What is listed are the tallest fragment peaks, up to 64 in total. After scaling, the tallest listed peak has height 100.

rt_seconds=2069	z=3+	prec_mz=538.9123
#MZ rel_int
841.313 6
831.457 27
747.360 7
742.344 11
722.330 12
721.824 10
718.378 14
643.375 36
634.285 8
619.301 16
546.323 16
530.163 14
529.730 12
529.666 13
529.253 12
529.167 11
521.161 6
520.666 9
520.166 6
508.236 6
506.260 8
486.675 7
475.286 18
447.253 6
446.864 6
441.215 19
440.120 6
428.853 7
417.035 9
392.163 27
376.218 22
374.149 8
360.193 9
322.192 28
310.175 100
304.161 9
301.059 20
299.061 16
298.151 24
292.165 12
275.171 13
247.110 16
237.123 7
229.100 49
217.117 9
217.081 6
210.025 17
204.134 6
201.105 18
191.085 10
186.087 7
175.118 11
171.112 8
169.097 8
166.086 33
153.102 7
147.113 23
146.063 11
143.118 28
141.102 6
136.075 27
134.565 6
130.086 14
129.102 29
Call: MSESLDTADPAVTGAK + a sodium ion in place of a proton (+21.982 Da) (site open) (possible)
Peak labels: y1-H2O at 129.10 | y1-NH3 at 130.09 | y1 at 147.11 | a2 at 191.09 | y3 at 275.17 | y7^2 at 322.19 | y4 at 376.22 | y5 at 475.29 | y6 at 546.32 | y7 at 643.38 | y15^2 at 742.34

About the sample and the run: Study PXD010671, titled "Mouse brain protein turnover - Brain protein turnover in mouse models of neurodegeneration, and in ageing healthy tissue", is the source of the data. organism=Mus musculus. The sample: medium: heavy lysine (13C6-lysine) diet. Proteolysis was carried out with trypsin. Run on Q Exactive, fragmented with HCD.